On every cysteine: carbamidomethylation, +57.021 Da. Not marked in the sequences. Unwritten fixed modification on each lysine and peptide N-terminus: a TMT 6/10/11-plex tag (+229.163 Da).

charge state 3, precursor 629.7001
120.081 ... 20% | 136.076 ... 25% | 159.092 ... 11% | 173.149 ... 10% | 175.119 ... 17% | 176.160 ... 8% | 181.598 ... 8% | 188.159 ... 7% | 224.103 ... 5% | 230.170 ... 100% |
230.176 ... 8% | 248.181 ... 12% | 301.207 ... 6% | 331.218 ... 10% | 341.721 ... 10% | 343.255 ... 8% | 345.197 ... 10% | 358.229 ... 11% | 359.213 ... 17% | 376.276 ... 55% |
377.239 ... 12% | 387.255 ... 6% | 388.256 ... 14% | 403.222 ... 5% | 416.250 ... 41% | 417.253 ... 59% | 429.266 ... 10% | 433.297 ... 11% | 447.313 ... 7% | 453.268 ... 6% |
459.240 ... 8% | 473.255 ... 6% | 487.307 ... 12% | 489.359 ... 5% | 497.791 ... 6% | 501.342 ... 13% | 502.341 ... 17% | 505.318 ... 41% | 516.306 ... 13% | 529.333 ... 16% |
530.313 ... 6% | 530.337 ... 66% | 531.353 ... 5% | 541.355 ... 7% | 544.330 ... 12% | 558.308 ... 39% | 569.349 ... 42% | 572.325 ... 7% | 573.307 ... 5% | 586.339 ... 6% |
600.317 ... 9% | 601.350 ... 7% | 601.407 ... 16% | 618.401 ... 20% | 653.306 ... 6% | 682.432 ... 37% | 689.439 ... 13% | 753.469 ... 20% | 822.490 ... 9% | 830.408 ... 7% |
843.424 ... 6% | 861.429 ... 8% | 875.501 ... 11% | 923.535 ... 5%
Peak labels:
y1 376.28
y2 505.32
y3 618.40
y4 689.44
y6 875.50
b1 359.21
b3 569.35
b4 682.43
b5 753.47
y2-H2O 487.31
b6-H2O 822.49
b7-H2O 923.54
a1 331.22
a3 541.36
cleaved tag 230.17
Matches:
#1 EPILASTAGEAIEK (confidence 0.99)
Molecular formula: C78[13C]8H145N17[15N]2O27
Precursor error: +1.0 ppm
Matched intensity: 39%
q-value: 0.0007
Taxon: Rattus norvegicus
Residues whose order the peaks leave open: P2-I3, S6-A8, G9-E10

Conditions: Species sampled: Rattus norvegicus. Experimental condition: material: whole brain. Digestion was done with trypsin. For these measurements the instrument was Orbitrap Fusion and fragmentation was done by HCD.